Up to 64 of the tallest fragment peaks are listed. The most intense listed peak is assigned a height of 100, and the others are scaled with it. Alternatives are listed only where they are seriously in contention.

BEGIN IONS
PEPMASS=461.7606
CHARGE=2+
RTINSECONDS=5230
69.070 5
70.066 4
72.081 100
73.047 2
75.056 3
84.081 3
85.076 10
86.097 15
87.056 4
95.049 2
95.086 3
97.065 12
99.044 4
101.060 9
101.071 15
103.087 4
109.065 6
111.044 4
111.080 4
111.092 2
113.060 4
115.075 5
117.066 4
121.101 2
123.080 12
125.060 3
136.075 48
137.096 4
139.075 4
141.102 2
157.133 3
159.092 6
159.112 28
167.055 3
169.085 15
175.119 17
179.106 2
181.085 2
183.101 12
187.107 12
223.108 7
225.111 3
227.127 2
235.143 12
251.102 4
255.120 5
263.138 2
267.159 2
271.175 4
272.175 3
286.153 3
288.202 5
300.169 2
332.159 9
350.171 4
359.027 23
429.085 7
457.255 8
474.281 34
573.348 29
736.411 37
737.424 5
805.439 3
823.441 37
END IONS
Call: VSYVWIR (prob. 0.99)
Modifications: none
Molecular formula: C45H67N11O10
Precursor error: -0.6 ppm
Bond coverage: 6 of 6
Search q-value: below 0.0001
Precursor neutral mass: 921.507 Da
Order not shown by the fragments: none
Peak annotations: 72.08 immonium V | 136.08 immonium Y | 736.41 y5 | 823.44 y6 | 474.28 y3 | 573.35 y4 | 159.11 a2 | 175.12 y1 | 86.10 immonium L/I | 235.14 internal-YV-CO | 187.11 b2 | 332.16 b3-H2O | 457.26 y3-NH3 | 223.11 internal-SY-CO | 159.09 immonium W | 288.20 y2 | 350.17 b3 | 251.10 internal-SY | 271.18 y2-NH3 | 272.18 internal-WI-CO | 805.44 y6-H2O | 286.15 internal-VW | 300.17 internal-WI | 263.14 internal-YV

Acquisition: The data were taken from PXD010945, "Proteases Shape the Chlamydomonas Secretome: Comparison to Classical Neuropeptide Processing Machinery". The sample comes from Chlamydomonas reinhardtii. Sample conditions: material: soluble secretome of mating gametes; extract: SDS-PAGE gel slice, tryptic digest. enzyme=trypsin. Instrument used: Orbitrap Fusion.